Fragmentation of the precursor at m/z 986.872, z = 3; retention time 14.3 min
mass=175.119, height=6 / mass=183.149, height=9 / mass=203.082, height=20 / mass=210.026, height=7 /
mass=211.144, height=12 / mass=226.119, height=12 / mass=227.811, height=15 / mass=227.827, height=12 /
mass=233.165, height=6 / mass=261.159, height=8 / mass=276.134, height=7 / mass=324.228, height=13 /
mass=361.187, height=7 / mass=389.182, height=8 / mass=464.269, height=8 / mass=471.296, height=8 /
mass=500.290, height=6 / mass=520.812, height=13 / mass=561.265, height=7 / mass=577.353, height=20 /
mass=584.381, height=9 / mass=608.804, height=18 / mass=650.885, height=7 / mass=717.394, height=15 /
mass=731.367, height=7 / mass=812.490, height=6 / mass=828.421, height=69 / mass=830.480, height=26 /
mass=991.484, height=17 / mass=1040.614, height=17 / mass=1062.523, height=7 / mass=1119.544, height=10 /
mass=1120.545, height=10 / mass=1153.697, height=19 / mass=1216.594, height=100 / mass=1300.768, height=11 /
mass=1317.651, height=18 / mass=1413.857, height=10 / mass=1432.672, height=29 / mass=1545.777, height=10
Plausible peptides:
- LAEKFQIPILFLIDTPGAYPGIGAEER - about even
- LAEKFQIPILFLIDTPGAYPGLGAEER - about even
Leucine and isoleucine cannot be told apart here.
Matched peaks, taking the likeliest candidate: {"175.119": "y1+", "183.149": "int. IP-CO", "211.144": "int. IP", "226.119": "int. PGA", "233.165": "int. LF-CO", "261.159": "int. LF", "276.134": "int. FQ", "324.228": "int. IPI", "389.182": "int. PGAY", "464.269": "b8++", "471.296": "int. PILF", "520.812": "b9++", "561.265": "y5+", "577.353": "b10++", "584.381": "int. PILFL", "608.804": "y12++", "650.885": "b11++", "717.394": "b6+", "731.367": "y7+", "828.421": "y8+", "830.480": "b7+", "991.484": "y9+", "1040.614": "b9+", "1062.523": "y10+", "1119.544": "y11+", "1120.545": "y11+ iso1", "1153.697": "b10+", "1216.594": "y12+", "1300.768": "b11+", "1317.651": "y13+", "1413.857": "b12+", "1432.672": "y14+"}

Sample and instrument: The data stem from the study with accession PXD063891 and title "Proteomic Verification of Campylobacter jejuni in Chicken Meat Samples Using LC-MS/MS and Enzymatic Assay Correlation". Origin (species): Campylobacter jejuni. Sample conditions: material: bacterial colonies isolated from retail chicken meat; medium: selective agar, microaerobic, 37 °C; extract: whole-cell lysate, in-gel trypsin digest. Proteolytic enzyme: trypsin. The experiment used Orbitrap Exploris 240 as its mass spectrometer.